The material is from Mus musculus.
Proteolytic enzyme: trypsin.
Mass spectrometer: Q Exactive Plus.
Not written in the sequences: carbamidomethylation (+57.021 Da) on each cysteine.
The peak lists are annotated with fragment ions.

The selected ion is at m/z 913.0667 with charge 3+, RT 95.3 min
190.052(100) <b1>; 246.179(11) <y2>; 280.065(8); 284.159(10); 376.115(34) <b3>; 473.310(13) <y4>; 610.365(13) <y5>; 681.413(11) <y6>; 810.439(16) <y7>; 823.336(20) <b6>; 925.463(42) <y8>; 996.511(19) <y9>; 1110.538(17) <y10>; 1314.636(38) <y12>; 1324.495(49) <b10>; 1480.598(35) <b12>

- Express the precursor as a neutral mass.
  The m/z less the proton mass (1.00728), all multiplied by 3, is 2736.178 Da.

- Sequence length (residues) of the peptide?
  23 amino acid residues.

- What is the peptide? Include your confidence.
  [Acetyl]-M[Oxidation]EGYQRPCDEVGFNADEAHNIVK (99%)

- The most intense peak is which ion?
  The signal at m/z 190.052 corresponds to b1, namely the first residue (M), charge 1+.

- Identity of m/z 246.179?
  The peak at m/z 246.179 comes from y2, that is, the last 2 residues (VK), charge 1+.

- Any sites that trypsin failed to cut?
  No, none.

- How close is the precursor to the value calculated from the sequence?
  theoretical_mz=913.0709; error=-4.6 ppm.